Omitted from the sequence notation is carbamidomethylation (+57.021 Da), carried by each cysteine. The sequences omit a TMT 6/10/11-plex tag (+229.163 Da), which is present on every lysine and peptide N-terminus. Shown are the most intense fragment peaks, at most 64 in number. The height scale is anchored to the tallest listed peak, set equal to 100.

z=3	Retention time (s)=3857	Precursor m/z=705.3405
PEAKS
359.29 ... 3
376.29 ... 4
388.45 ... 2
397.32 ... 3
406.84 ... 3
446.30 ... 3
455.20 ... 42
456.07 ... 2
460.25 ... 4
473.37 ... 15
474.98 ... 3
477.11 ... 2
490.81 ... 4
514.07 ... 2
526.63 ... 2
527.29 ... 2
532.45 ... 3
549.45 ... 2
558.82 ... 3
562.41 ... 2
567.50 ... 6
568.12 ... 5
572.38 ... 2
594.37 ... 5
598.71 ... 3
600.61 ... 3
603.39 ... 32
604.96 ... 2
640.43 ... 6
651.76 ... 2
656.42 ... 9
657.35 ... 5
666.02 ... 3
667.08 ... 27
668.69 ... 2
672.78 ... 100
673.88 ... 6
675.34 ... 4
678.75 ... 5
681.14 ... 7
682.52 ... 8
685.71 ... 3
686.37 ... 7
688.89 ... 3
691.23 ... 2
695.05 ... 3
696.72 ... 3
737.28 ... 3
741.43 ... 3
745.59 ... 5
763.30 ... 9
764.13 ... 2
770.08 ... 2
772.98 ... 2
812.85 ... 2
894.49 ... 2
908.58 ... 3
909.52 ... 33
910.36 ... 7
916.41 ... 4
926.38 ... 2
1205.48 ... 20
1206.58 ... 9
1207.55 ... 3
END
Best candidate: EGDGSATTDAAPATS[+79.9663]PK
Match probability: 0.95
Modifications: phosphorylation on S15 | Elemental formula: C79[13C]8H143N20[15N]2O36P | Calculated monoisotopic mass: 2112.9982 Da | Precursor mass error: +0.7 ppm | Protein match: Neuromodulin (Gap43, P06837) | Position in protein: 82-98 | Protein's organism: Mus musculus | Measured neutral mass: 2113.000 Da | Residues whose order the peaks leave open: E1-S5, A6-A10, P12-A13
Peak annotations:
ion	m/z
y1	376.29
y6^2 or y2-H2O	455.20
y2	473.37
y7^2	490.81
b11^2	603.39
y3	640.43
parent-H3PO4^3	672.78
b5	675.34
y4	741.43
y6	909.52
y6 isotope	910.36
b11	1205.48
b11 isotope	1206.58

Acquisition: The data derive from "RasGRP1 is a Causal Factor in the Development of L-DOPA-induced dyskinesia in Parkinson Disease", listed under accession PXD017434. The sample analysed here came from Mus musculus. Sample details: material: striatum; treatment: L-DOPA; extract: phosphopeptide enrichment (Fe-NTA). Peptides were produced with trypsin as the protease. Fragmentation by CID; spectra measured on Orbitrap Fusion. MS2 resolution: low (0.5 m/z tolerance).